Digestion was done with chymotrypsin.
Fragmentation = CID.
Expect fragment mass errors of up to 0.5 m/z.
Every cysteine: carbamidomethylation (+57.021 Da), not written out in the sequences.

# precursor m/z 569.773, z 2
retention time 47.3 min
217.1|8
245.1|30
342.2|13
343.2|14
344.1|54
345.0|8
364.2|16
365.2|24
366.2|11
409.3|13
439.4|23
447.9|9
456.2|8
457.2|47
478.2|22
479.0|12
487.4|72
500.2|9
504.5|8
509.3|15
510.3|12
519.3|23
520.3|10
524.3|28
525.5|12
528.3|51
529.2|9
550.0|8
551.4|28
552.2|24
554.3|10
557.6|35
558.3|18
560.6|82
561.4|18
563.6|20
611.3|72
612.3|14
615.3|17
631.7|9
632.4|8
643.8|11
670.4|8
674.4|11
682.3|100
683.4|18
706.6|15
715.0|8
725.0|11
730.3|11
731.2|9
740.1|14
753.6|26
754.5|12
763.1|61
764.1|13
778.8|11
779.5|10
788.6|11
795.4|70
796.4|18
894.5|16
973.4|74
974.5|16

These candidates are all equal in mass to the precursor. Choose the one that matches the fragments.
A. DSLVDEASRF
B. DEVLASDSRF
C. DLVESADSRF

B.

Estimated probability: 99%
Peak identities: 217.1 -> a2, 245.1 -> b2, 344.1 -> b3, 409.3 -> y3, 447.9 -> y8^2, 457.2 -> b4, 487.4 -> b9^2, 524.3 -> y4, 528.3 -> b5, 529.2 -> b5 M+1, 560.6 -> prec-18^2, 611.3 -> y5, 612.3 -> y5 M+1, 615.3 -> b6, 682.3 -> y6, 683.4 -> y6 M+1, 730.3 -> b7, 795.4 -> y7, 796.4 -> y7 M+1, 894.5 -> y8, 973.4 -> b9, 974.5 -> b9 M+1